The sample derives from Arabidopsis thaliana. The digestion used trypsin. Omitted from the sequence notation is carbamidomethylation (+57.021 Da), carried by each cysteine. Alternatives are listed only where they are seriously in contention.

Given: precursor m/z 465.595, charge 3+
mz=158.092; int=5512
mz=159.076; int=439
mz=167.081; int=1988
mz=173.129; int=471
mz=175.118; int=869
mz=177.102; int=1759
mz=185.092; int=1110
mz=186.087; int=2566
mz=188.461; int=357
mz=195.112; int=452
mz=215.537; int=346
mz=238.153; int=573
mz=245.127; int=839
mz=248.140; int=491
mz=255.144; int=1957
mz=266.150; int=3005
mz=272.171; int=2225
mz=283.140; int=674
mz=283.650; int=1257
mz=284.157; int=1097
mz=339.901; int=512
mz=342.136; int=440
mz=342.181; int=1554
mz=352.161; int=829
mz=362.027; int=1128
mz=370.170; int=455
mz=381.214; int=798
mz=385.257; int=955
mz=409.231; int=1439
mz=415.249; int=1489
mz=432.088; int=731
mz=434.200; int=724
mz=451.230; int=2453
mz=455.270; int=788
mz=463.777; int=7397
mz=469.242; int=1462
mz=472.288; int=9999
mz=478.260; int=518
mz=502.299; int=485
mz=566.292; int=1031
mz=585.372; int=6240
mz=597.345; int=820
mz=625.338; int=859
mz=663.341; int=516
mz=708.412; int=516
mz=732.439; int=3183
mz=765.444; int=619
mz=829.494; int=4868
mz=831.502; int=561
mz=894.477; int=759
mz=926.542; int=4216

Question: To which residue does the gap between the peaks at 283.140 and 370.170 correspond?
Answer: Gap of 87.030 observed, consistent with residue mass 87.032 for serine (S).

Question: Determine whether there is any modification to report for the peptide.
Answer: None to report.

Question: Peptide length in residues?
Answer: Residues: 13.

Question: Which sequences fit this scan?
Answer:
1) NAPSVPPFLSLPR (90%)

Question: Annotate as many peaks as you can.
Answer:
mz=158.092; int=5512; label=a2
mz=159.076; int=439; label=none
mz=167.081; int=1988; label=internal PS-H2O
mz=173.129; int=471; label=none
mz=175.118; int=869; label=y1
mz=177.102; int=1759; label=none
mz=185.092; int=1110; label=internal PS
mz=186.087; int=2566; label=b2
mz=188.461; int=357; label=none
mz=195.112; int=452; label=internal PP
mz=215.537; int=346; label=none
mz=238.153; int=573; label=none
mz=245.127; int=839; label=internal PF
mz=248.140; int=491; label=none
mz=255.144; int=1957; label=a3
mz=266.150; int=3005; label=internal PSV-H2O
mz=272.171; int=2225; label=y2
mz=283.140; int=674; label=b3
mz=283.650; int=1257; label=none
mz=284.157; int=1097; label=internal PSV
mz=339.901; int=512; label=none
mz=342.136; int=440; label=none
mz=342.181; int=1554; label=internal PPF
mz=352.161; int=829; label=b4-H2O
mz=362.027; int=1128; label=none
mz=370.170; int=455; label=b4
mz=381.214; int=798; label=internal PSVP
mz=385.257; int=955; label=y3
mz=409.231; int=1439; label=none
mz=415.249; int=1489; label=y7^2
mz=432.088; int=731; label=none
mz=434.200; int=724; label=none
mz=451.230; int=2453; label=b5-H2O
mz=455.270; int=788; label=none
mz=463.777; int=7397; label=y8^2
mz=469.242; int=1462; label=b5
mz=472.288; int=9999; label=y4
mz=478.260; int=518; label=none
mz=502.299; int=485; label=none
mz=566.292; int=1031; label=b6
mz=585.372; int=6240; label=y5
mz=597.345; int=820; label=none
mz=625.338; int=859; label=none
mz=663.341; int=516; label=b7
mz=708.412; int=516; label=none
mz=732.439; int=3183; label=y6
mz=765.444; int=619; label=none
mz=829.494; int=4868; label=y7
mz=831.502; int=561; label=none
mz=894.477; int=759; label=none
mz=926.542; int=4216; label=y8

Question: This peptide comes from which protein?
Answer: Transducin/WD40 repeat-like superfamily protein (TWD40-2, F4KIH8), residues 815 to 827 (other genes whose proteins hold it: 6).